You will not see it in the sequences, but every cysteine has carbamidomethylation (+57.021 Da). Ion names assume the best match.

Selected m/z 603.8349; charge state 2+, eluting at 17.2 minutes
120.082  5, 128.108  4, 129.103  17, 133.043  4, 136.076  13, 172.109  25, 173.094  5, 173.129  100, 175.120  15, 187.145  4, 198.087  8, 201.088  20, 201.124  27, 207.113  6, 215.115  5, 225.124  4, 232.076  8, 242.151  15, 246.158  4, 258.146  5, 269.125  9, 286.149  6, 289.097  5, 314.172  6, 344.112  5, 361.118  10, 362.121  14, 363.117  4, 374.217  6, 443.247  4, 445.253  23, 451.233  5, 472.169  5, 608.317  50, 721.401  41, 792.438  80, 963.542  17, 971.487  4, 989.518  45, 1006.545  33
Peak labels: y(1) +R (175.120), y(2) +A (246.158), y(3) +Q (374.217), y(4) +A (445.253), y(5) +Y (608.317), y(6) +L (721.401), y(7) +A (792.438), y(9) +GR(cit) (1006.545), b(2) +TV (201.124), b(3) +G (258.146), y(9)-NH3 (989.518), a(2) (173.129), GR(cit) internal (215.115), GR(cit)A internal (286.149), immonium Y (136.076)
Top candidate: TVGR(cit)ALYAQAR (prob. 90%)
Molecular formula: C52H87N17O16
Mass error: +3.0 ppm
Explained intensity: 68%
Bond coverage: 9 of 10
From protein: Inter-alpha-trypsin inhibitor heavy chain H2 (ITIH2, P19823)
Location: 136-146

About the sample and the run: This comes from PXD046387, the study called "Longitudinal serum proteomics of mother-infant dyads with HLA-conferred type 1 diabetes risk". organism=Homo sapiens. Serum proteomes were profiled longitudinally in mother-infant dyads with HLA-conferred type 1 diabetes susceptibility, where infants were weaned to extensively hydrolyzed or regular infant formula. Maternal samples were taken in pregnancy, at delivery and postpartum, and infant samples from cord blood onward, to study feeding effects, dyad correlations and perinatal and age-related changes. Experimental condition: material: cord blood serum; clinical group: HLA-conferred type 1 diabetes risk; time: birth. Digestion was done with trypsin. The fragmentation method was HCD, and the measurements were made on Q Exactive HF.